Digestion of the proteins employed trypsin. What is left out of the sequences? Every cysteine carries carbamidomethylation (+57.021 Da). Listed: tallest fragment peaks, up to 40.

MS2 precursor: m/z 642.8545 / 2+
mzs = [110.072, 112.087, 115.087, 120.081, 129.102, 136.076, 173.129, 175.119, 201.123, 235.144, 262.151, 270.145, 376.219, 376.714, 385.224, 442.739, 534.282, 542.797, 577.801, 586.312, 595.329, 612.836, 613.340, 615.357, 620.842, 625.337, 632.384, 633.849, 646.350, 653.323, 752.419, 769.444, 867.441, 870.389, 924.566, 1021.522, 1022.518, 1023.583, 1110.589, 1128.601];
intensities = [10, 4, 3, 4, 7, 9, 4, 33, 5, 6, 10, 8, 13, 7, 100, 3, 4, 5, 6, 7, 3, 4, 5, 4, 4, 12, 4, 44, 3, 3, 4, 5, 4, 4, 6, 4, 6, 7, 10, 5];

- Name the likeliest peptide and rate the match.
  LSSLDHTSIRR
Match probability: 99%

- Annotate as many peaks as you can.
  * 385.224 = y6 2+
* 633.849 = precursor-H2O 2+
* 175.119 = y1
* 376.219 = y6-H2O 2+
* 1110.589 = b10
* 110.072 = imm. H
* 270.145 = b3-H2O
* 586.312 = y10 2+
* 376.714 = y6-NH3 2+
* 577.801 = y10-NH3 2+
* 769.444 = y6
* 542.797 = y9 2+
* 201.123 = b2
* 752.419 = y6-NH3
* 173.129 = a2
* 632.384 = y5
* 867.441 = y7-NH3
* 615.357 = y5-NH3
* 112.087 = imm. R-NH3
* 534.282 = y9-NH3 2+
* 653.323 = b6
* 442.739 = y7 2+

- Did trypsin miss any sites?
  The chain stayed uncut after R10, which makes 1.

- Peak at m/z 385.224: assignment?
  mz=385.224; ion=y6 2+; description=the last 6 residues (HTSIRR), charge 2+